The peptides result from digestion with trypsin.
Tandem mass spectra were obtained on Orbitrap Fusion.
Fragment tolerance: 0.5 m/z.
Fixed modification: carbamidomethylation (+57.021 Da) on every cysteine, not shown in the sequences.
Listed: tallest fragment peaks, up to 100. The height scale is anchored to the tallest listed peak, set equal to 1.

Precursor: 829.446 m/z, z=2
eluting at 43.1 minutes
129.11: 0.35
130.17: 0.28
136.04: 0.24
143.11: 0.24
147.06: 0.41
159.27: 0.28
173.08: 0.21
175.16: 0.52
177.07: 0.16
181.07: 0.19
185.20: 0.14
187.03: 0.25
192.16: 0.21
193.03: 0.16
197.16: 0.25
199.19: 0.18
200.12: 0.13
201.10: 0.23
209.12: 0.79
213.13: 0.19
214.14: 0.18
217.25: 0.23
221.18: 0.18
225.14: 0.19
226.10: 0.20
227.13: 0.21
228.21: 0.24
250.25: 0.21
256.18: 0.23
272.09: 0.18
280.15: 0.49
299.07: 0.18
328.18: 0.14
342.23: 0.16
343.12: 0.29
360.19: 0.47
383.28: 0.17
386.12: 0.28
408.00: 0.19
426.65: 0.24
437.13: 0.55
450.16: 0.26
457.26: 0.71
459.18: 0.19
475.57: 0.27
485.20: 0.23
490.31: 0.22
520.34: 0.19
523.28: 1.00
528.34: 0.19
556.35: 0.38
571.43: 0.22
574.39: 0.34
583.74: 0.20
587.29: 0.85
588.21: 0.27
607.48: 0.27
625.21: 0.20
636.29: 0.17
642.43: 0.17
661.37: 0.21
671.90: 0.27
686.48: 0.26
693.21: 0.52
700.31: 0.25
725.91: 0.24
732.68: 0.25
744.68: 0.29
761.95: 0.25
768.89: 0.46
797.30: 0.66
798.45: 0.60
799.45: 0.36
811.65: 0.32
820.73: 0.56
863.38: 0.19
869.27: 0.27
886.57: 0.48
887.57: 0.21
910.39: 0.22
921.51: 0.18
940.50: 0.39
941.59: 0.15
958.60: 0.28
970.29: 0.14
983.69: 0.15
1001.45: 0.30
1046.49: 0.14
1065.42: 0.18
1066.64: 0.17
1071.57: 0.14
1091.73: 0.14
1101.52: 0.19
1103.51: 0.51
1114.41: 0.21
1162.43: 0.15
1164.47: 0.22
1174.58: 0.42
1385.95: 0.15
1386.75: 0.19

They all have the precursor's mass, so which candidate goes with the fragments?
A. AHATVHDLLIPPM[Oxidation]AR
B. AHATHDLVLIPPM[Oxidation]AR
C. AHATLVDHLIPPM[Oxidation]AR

C (AHATLVDHLIPPM[Oxidation]AR). The matched b and y ions number 9 for A, 9 for B and 11 for C.

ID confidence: confident, 99%
Marked peaks: 587.29 y5, 209.12 b2, 820.73 parent-H2O 2+, 175.16 y1, 280.15 b3, 940.50 b9-H2O, 958.60 b9, 588.21 y5 13C, 700.31 y6, 228.21 y2-H2O, 1164.47 y10, 490.31 y4, 181.07 a2, 1065.42 y9, 941.59 b9-H2O 13C, 1071.57 b10